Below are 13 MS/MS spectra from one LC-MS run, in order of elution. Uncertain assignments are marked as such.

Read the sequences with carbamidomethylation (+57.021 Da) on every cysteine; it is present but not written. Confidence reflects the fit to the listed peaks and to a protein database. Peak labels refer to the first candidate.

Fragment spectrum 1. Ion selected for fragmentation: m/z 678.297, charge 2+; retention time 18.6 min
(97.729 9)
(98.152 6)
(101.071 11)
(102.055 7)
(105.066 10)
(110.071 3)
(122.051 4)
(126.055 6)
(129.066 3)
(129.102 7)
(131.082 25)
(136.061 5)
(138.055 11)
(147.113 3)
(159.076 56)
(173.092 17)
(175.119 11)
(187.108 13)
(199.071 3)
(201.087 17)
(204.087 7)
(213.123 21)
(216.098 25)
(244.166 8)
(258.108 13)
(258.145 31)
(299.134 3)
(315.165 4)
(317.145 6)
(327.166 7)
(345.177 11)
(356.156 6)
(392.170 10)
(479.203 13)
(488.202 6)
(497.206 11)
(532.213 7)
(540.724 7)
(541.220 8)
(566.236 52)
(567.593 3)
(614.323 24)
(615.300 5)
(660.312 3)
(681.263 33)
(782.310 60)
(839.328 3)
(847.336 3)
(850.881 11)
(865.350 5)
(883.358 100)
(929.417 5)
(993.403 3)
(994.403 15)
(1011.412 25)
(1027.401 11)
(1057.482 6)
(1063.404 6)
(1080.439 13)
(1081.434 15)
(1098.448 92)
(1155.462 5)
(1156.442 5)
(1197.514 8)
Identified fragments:
- 175.119: y1 +R
- 392.170: y3 +GC
- 479.203: y4 +S
- 566.236: y5 +S
- 681.263: y6 +D
- 782.310: y7 +T
- 883.358: y8 +T
- 1011.412: y9 +Q
- 1098.448: y10 +S
- 1197.514: y11 +V
- 159.076: b2 +SA
- 258.145: b3 +V
- 345.177: b4 +S
- 865.350: y8-H2O
- 993.403: y9-H2O
- 497.206: y9-H2O++
- 1080.439: y10-H2O
- 540.724: y10-H2O++
- 541.220: y10-NH3++
- 327.166: b4-H2O
- 131.082: a2
- 187.108: int. VS
- 216.098: int. SQ
- 299.134: int. SQT-H2O
- 315.165: int. VSQ
- 317.145: int. SQT
- 101.071: imm. Q
- 1081.434: y10-H2O isotope
Call: SAVSQTTDSSGCR - near certain

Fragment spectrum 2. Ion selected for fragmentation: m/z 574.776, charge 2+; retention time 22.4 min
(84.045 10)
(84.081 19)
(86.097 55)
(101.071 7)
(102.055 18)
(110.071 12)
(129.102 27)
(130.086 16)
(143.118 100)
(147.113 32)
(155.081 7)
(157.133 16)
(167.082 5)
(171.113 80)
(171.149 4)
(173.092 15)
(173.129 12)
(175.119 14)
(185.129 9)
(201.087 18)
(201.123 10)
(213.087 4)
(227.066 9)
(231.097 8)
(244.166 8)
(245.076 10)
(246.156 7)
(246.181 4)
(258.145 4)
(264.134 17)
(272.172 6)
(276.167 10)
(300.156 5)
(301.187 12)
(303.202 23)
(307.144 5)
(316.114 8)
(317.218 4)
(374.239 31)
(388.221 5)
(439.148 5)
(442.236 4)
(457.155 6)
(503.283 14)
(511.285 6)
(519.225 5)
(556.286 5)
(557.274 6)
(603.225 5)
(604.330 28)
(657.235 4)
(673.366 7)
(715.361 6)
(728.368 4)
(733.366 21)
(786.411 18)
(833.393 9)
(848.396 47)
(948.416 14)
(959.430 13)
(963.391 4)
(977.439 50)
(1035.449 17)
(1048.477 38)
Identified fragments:
- 147.113: y1 +K
- 317.218: y3 +GL
- 673.366: y6 +NNQ
- 833.393: y7 +C
- 948.416: y8 +D
- 1035.449: y9 +S
- 201.123: b2 +LS
- 129.102: y1-H2O
- 130.086: y1-NH3
- 173.129: a2
- 84.045: imm. Q-NH3
- 84.081: imm. K-NH3
- 86.097: imm. L/I
- 101.071: imm. Q
Call: LSDCNNQGLK - very likely
Probable co-eluting peptide: VAEDETEAGVK [z=2] - b2 171.113, y2 246.181, b3 300.156, y3 303.202, y4 374.239, y5 503.283, y6 604.330, y8 848.396, y9 977.439, y10 1048.477

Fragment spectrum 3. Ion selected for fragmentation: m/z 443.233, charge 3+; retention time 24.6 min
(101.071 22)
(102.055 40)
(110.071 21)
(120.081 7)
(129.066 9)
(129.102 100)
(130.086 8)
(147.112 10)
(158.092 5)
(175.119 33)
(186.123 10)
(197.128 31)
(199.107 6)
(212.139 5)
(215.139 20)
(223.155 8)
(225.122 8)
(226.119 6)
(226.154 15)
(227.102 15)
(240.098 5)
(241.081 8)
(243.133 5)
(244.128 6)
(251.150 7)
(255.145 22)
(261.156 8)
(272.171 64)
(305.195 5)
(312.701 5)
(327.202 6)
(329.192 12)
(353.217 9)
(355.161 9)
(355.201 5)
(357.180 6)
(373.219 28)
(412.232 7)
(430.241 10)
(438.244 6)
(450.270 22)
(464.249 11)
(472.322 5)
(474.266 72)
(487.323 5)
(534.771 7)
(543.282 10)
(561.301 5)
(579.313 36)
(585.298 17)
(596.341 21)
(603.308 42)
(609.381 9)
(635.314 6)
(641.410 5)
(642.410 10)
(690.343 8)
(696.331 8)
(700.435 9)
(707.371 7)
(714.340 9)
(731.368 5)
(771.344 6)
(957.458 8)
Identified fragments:
- 175.119: y1 +R
- 272.171: y2 +P
- 373.219: y3 +T
- 474.266: y4 +T
- 603.308: y5 +E
- 731.368: y6 +Q
- 957.458: y8 +PE
- 543.282: y9++ +K
- 243.133: b2 +EL
- 158.092: y1-NH3
- 255.145: y2-NH3
- 585.298: y5-H2O
- 714.340: y6-NH3
- 357.180: y6-H2O++
- 534.771: y9-NH3++
- 225.122: b2-H2O
- 353.217: b3-H2O
- 450.270: b4-H2O
- 579.313: b5-H2O
- 707.371: b6-H2O
- 102.055: a1
- 215.139: a2
- 199.107: int. TP
- 226.154: int. KP
- 227.102: int. PE
- 355.161: int. PEQ
- 101.071: imm. Q
Call: ELKPEQETTPR - near certain

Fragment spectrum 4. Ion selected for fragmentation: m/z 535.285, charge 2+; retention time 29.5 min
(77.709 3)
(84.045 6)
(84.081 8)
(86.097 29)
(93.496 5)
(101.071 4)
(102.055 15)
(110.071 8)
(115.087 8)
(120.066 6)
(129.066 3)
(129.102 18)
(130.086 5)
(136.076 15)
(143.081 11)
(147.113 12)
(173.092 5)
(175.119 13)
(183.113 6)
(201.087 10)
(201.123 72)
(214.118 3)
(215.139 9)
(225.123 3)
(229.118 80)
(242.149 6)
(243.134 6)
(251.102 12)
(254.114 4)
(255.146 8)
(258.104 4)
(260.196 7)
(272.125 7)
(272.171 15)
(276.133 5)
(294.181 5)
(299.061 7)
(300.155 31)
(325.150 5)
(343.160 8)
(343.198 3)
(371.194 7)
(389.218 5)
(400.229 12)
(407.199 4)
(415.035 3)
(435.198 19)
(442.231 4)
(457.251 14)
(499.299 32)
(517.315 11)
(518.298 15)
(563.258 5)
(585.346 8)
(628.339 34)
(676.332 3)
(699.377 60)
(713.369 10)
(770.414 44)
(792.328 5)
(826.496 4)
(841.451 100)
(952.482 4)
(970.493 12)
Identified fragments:
- 175.119: y1 +R
- 272.171: y2 +P
- 400.229: y3 +Q
- 499.299: y4 +V
- 628.339: y5 +E
- 699.377: y6 +A
- 770.414: y7 +A
- 841.451: y8 +A
- 970.493: y9 +E
- 229.118: b2 +VE
- 300.155: b3 +A
- 371.194: b4 +A
- 442.231: b5 +A
- 255.146: y2-NH3
- 952.482: y9-H2O
- 201.123: a2
- 343.198: a4
- 115.087: int. AA-CO
- 143.081: int. AA
- 173.092: int. EA-CO
- 201.087: int. EA
- 214.118: int. AAA
- 254.114: int. EAA-H2O
- 272.125: int. EAA
- 343.160: int. EAAA
- 84.045: imm. E-H2O
- 101.071: imm. Q
- 102.055: imm. E
Call: VEAAAEVQPR - near certain

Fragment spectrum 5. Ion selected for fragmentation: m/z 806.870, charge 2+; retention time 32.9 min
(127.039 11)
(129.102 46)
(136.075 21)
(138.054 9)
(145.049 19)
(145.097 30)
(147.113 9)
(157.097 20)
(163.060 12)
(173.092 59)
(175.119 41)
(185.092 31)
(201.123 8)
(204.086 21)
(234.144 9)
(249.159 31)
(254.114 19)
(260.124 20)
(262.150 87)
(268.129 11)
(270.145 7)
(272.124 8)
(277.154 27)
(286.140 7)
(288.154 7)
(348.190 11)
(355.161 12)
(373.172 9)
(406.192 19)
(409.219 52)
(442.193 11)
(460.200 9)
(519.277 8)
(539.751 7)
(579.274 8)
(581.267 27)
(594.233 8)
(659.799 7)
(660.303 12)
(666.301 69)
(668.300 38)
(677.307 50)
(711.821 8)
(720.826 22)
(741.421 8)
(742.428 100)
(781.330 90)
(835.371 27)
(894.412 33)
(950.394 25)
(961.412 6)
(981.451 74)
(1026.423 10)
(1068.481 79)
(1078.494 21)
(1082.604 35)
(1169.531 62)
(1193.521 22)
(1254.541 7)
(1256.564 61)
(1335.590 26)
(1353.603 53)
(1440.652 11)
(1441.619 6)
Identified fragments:
- 175.119: y1 +R
- 262.150: y2 +S
- 579.274: y5 +TTD
- 666.301: y6 +S
- 781.330: y7 +D
- 894.412: y8 +I
- 981.451: y9 +S
- 1068.481: y10 +S
- 1169.531: y11 +T
- 1256.564: y12 +S
- 1353.603: y13 +P
- 677.307: y13++
- 1440.652: y14 +S
- 720.826: y14++
- 173.092: b2 +TA
- 260.124: b3 +S
- 1335.590: y13-H2O
- 668.300: y13-H2O++
- 711.821: y14-H2O++
- 145.097: a2
- 157.097: int. SP-CO
- 185.092: int. SP
- 201.123: int. SI
- 254.114: int. SPS-H2O
- 268.129: int. PST-H2O
- 270.145: int. SSI-H2O
- 272.124: int. SPS
- 286.140: int. PST
- 288.154: int. SSI
- 373.172: int. SPST
- 460.200: int. PSTSS
Call: TASPSTSSIDSTTDSR - near certain

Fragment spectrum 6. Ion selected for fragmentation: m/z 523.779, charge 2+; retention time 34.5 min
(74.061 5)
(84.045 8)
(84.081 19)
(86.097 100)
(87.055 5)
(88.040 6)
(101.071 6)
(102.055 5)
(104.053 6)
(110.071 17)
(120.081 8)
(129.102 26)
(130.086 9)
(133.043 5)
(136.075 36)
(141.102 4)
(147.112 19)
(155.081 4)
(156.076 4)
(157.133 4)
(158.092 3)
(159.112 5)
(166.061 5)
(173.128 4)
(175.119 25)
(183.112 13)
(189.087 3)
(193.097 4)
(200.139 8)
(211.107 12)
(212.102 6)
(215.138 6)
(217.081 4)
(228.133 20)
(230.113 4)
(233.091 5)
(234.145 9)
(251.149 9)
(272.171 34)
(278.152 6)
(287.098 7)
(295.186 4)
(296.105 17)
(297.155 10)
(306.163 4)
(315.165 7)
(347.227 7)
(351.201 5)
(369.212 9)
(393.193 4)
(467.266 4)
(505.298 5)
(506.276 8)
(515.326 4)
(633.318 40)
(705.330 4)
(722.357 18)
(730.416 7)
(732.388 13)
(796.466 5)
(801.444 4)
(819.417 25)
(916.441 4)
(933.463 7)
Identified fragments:
- 147.112: y1 +K
- 234.145: y2 +S
- 347.227: y3 +L
- 633.318: y6 +GND
- 732.388: y7 +V
- 819.417: y8 +S
- 933.463: y9 +N
- 228.133: b2 +LN
- 315.165: b3 +S
- 129.102: y1-H2O
- 130.086: y1-NH3
- 916.441: y9-NH3
- 211.107: b2-NH3
- 297.155: b3-H2O
- 200.139: a2
- 287.098: int. GND
- 84.081: imm. K-NH3
- 86.097: imm. L/I
- 87.055: imm. N
- 88.040: imm. D
Call: LNSVGNDLSK - near certain

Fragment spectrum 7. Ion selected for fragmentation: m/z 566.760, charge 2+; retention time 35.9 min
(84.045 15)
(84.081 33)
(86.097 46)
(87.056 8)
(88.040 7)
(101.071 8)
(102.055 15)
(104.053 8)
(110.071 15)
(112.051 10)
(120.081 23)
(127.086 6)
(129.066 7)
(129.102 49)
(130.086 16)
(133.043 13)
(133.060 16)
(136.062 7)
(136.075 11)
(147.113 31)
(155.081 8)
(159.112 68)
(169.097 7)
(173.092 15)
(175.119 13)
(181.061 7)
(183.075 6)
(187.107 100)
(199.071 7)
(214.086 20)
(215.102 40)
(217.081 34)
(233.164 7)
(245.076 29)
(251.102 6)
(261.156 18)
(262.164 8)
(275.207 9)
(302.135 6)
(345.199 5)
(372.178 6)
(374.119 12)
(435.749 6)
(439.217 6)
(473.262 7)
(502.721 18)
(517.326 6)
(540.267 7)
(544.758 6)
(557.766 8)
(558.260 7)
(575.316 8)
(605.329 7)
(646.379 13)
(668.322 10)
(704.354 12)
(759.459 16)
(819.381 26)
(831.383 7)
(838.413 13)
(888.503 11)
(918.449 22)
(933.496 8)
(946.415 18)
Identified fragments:
- 147.113: y1 +K
- 439.217: y3 +YE
- 540.267: y4 +T
- 668.322: y6 +GA
- 831.383: y7 +Y
- 946.415: y8 +D
- 187.107: b2 +SV
- 302.135: b3 +D
- 129.102: y1-H2O
- 130.086: y1-NH3
- 169.097: b2-H2O
- 159.112: a2
- 84.045: imm. E-H2O
- 84.081: imm. K-NH3
- 88.040: imm. D
- 102.055: imm. E
- 136.075: imm. Y
Call: SVDYGATYEK - near certain

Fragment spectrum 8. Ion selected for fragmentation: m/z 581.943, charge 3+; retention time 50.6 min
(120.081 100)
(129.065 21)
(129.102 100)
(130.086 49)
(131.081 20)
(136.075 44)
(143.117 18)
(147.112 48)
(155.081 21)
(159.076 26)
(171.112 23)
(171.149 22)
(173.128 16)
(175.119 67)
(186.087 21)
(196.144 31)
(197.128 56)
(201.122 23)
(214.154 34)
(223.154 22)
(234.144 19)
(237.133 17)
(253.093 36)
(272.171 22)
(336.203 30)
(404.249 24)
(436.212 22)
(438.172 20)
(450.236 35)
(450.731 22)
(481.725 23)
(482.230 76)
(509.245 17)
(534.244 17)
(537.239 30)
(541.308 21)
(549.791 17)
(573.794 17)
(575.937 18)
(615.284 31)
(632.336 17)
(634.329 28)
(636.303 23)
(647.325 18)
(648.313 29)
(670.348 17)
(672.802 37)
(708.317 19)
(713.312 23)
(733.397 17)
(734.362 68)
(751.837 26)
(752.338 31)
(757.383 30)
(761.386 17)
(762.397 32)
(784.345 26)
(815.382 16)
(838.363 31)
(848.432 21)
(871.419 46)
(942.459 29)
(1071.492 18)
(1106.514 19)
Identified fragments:
- 175.119: y1 +R
- 534.244: y4 +NMN
- 647.325: y5 +L
- 734.362: y6 +S
- 871.419: y7 +H
- 436.212: y7++
- 942.459: y8 +A
- 1071.492: y9 +E
- 615.284: y11++ +SA
- 672.802: y12++ +D
- 708.317: y13++ +A
- 751.837: y14++ +S
- 784.345: b8-H2O
- 214.154: a2
- 575.937: prec-H2O+++
- 752.338: y14++ isotope
Call: QLSADSAEAHSLNMNR - near certain

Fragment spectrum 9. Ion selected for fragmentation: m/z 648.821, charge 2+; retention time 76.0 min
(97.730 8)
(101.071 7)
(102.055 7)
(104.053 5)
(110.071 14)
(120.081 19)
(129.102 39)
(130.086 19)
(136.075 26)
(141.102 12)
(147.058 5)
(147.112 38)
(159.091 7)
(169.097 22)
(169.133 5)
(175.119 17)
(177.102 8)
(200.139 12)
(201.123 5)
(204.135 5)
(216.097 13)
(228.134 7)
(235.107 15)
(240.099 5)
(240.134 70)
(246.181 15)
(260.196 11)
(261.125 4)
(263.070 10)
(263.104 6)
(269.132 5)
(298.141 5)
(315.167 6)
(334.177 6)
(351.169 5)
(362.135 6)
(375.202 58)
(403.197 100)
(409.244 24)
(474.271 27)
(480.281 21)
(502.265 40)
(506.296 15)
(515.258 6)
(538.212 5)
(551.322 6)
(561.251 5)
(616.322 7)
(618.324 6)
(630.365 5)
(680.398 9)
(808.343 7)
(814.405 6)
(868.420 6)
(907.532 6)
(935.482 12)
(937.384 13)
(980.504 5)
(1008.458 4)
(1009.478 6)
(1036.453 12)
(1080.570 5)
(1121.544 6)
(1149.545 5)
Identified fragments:
- 175.119: y1 +R
- 515.258: y4 +PQD
- 814.405: y7 +DLA
- 169.097: b2 +AP
- 141.102: a2
- 101.071: imm. Q
- 159.091: imm. W
Call: APWQDLAPQDR - likely

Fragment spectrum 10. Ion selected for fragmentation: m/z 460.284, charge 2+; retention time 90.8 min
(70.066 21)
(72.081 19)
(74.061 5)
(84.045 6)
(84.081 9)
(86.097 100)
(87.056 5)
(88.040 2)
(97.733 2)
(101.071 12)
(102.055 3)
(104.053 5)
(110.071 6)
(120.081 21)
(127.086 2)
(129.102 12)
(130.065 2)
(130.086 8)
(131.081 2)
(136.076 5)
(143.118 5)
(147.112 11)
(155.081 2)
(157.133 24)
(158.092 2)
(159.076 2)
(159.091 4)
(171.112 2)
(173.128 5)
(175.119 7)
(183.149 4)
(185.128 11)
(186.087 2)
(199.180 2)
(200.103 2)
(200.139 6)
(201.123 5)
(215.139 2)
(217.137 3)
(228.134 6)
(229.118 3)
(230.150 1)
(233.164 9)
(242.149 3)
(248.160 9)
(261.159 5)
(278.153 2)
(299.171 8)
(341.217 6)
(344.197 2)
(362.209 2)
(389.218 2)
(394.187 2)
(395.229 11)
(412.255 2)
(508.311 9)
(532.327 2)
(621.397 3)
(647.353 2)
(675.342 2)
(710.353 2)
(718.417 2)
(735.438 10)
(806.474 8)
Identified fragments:
- 147.112: y1 +K
- 248.160: y2 +T
- 395.229: y3 +F
- 508.311: y4 +L
- 621.397: y5 +I
- 735.438: y6 +N
- 806.474: y7 +A
- 185.128: b2 +LA
- 299.171: b3 +N
- 412.255: b4 +I
- 129.102: y1-H2O
- 130.086: y1-NH3
- 230.150: y2-H2O
- 718.417: y6-NH3
- 157.133: a2
- 158.092: int. AN-CO
- 186.087: int. AN
- 200.139: int. NI-CO
- 228.134: int. NI
- 233.164: int. LF-CO
- 261.159: int. LF
- 341.217: int. NIL
- 344.197: int. LFT-H2O
- 362.209: int. LFT
- 74.061: imm. T
- 84.081: imm. K-NH3
- 86.097: imm. L/I
- 87.056: imm. N
- 120.081: imm. F
Call: LANILFTK - near certain

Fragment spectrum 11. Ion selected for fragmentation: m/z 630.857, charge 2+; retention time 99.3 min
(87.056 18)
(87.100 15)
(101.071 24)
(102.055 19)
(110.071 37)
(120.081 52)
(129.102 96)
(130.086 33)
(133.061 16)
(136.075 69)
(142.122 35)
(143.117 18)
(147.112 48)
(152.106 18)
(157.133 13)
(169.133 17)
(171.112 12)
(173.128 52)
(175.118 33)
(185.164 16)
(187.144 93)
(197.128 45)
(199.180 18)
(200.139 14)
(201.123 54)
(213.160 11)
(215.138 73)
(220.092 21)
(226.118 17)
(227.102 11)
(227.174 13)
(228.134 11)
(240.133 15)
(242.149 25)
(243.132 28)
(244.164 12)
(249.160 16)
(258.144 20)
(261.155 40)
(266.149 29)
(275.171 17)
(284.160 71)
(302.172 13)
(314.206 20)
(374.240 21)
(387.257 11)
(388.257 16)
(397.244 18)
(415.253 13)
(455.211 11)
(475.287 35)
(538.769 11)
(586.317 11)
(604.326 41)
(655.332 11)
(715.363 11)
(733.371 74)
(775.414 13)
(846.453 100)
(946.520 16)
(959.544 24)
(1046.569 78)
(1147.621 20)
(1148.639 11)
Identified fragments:
- 147.112: y1 +K
- 261.155: y2 +N
- 374.240: y3 +L
- 475.287: y4 +T
- 604.326: y5 +E
- 733.371: y6 +E
- 846.453: y7 +L
- 959.544: y8 +L
- 1046.569: y9 +S
- 1147.621: y10 +T
- 215.138: b2 +LT
- 302.172: b3 +S
- 415.253: b4 +L
- 129.102: y1-H2O
- 130.086: y1-NH3
- 586.317: y5-H2O
- 715.363: y6-H2O
- 197.128: b2-H2O
- 284.160: b3-H2O
- 397.244: b4-H2O
- 187.144: a2
- 387.257: a4
- 173.128: int. SL-CO
- 199.180: int. LL-CO
- 200.139: int. LN-CO
- 201.123: int. SL
- 227.174: int. LL
- 228.134: int. LN
- 243.132: int. LE
- 314.206: int. SLL
- 87.056: imm. N
- 102.055: imm. E
Call: LTSLLEETLNK - near certain

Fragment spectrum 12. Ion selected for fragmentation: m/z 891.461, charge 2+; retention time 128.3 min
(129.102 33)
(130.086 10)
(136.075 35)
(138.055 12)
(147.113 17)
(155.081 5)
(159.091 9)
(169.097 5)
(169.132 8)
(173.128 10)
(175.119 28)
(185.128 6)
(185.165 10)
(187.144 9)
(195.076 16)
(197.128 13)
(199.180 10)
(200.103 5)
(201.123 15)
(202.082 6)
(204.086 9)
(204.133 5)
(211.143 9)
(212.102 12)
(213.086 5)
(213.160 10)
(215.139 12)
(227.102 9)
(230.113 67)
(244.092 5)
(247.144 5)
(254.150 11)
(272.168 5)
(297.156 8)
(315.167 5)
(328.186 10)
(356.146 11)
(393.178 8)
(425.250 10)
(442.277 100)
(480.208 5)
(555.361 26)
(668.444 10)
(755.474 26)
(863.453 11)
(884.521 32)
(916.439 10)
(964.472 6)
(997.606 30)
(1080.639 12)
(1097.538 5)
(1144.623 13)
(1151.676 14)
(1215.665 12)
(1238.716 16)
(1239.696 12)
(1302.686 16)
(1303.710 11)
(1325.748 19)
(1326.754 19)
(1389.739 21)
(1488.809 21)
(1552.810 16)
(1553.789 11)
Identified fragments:
- 175.119: y1 +R
- 442.277: y4 +PGI
- 555.361: y5 +L
- 668.444: y6 +L
- 755.474: y7 +S
- 884.521: y8 +E
- 997.606: y9 +L
- 1144.623: y10 +M(ox)
- 1215.665: y11 +A
- 1389.739: y13 +SS
- 1552.810: y14 +Y
- 230.113: b2 +TQ
- 393.178: b3 +Y
- 480.208: b4 +S
- 425.250: y4-NH3
- 1080.639: y10-CH4SO
- 1151.676: y11-CH4SO
- 1238.716: y12-CH4SO
- 1325.748: y13-CH4SO
- 1488.809: y14-CH4SO
- 212.102: b2-H2O
- 213.086: b2-NH3
- 155.081: int. PG
- 173.128: int. SL-CO
- 201.123: int. SL
- 211.143: int. LP
- 136.075: imm. Y
- 1326.754: y13-CH4SO isotope
Call: TQYSSAM(ox)LESLLPGIR - near certain

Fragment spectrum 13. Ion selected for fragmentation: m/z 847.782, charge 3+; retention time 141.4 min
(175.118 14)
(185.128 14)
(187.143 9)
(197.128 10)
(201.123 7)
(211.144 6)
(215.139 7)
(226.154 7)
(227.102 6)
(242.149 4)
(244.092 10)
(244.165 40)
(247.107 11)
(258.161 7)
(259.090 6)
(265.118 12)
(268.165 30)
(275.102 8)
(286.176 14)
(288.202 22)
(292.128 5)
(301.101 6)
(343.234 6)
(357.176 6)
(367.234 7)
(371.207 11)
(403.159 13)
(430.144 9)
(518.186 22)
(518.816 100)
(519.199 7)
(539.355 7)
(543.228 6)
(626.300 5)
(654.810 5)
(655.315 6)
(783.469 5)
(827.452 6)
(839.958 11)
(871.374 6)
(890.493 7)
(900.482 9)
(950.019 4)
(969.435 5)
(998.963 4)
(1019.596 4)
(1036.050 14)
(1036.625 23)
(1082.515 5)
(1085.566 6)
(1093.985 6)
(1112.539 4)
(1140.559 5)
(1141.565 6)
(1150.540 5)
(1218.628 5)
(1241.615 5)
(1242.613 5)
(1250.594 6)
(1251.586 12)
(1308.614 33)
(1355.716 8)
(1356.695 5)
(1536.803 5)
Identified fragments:
- 244.165: y2 +PK
- 343.234: y3 +V
- 539.355: y5 +PV
- 1218.628: y11
- 1355.716: y12 +H
- 839.958: y15++ +PLL
- 890.493: y16++ +T
- 226.154: y2-H2O
- 275.102: b2-H2O
- 403.159: b3-H2O
- 518.186: b4-H2O
- 1140.559: b20-H2O++
- 265.118: a2
- 357.176: int. QDL
Call: EYQDLLTPLLHQTTEGYPVVPK - very likely / LAWVGDVFTTTPTDPRPLTSPLR at M+1 - long shot
Different peptides fit this precursor.

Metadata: The specimen is from Mus musculus. The study asks how loss of the adaptor protein GRB2 in microglia affects brain development and cerebrospinal fluid homeostasis. Whole brains from control (Grb2 fl/fl) mice and hydrocephalic mice with microglia-specific Grb2 deletion (Cx3cr1-Cre Grb2 fl/fl) were compared by label-free proteomics. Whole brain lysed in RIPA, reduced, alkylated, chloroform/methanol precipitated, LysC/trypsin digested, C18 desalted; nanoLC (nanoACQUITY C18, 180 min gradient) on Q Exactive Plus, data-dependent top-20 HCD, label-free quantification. Conditions of this sample: material: whole brain; genotype: microglia-specific Grb2 knockout (Cx3cr1-Cre Grb2 fl/fl); health: hydrocephalus. For digestion, trypsin was used. The instrument in this experiment was Q Exactive Plus; ions were fragmented by HCD.